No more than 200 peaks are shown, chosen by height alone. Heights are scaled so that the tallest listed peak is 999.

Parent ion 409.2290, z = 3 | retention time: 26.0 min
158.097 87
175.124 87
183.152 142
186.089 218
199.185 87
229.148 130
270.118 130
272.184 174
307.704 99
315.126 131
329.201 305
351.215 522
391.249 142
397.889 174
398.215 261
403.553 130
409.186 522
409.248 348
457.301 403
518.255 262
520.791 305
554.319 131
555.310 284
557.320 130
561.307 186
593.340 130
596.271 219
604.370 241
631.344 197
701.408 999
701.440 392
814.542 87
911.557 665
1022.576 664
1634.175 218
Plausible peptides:
  NAEPIPFKGPR | 99%
Mods: none
Monoisotopic mass: 1224.6615 Da
Precursor mass error: +3.0 ppm
Cleavages seen: 8 of 10
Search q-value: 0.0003
Peak assignments: 701.408 y6, 911.557 y8, 1022.576 y9-H2O, 351.215 y6 2+, 457.301 y4, 329.201 y3, 520.791 y9 2+, 604.370 y5, 186.089 b2, 272.184 y2, 315.126 b3, 229.148 y4 2+, 403.553 precursor-NH3 3+, 158.097 a2, 175.124 y1

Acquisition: Organisms in this study: Arabidopsis thaliana and Zea mays. The proteins had been digested by trypsin. Acquired on TripleTOF 5600.